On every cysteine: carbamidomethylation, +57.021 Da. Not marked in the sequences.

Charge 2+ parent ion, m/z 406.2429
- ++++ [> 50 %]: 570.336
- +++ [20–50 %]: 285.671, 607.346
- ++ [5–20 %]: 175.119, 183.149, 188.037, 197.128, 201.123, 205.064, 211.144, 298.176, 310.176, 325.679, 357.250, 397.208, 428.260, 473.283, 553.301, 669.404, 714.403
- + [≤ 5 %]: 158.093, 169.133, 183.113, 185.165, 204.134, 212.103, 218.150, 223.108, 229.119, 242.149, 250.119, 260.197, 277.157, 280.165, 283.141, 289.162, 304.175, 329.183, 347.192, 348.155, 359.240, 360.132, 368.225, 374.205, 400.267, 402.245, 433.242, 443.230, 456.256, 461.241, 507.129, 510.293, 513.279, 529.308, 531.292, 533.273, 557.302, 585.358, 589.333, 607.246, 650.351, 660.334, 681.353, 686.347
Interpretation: AAVPNALR
Match confidence: confident, 99%
Modifications: none; Monoisotopic mass: 810.4712 Da; Precursor mass error: +0.1 ppm; Matched intensity: 43%; Backbone bonds with an ion: 5 of 7; Protein match: PUA domain-containing protein (aq_2071, O67850); Taxon: Aquifex aeolicus; Neutral mass: 810.471 Da; Order not shown by the fragments: A6-L7
Assigned peaks: 158.093: y1-NH3 | 169.133: internal-VP-CO | 175.119: y1 | 197.128: internal-VP | 212.103: internal-PN | 242.149: b3 | 277.157: y5-NH3^2 | 283.141: internal-PNA | 285.671: y5^2 | 359.240: y3 | 456.256: y4-NH3 | 473.283: y4 | 570.336: y5 | 669.404: y6

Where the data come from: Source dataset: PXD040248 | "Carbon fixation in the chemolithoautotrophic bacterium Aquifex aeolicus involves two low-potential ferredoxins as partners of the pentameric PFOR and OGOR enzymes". The sample analysed here came from Aquifex aeolicus. Conditions of this sample: strain: VF5; material: cells; medium: SME mineral medium with thiosulfate under H2/CO2; time: late exponential phase; extract: total protein extract (5% SDS), S-Trap digestion. The proteins had been digested by trypsin. Which instrument and fragmentation? Q Exactive and HCD.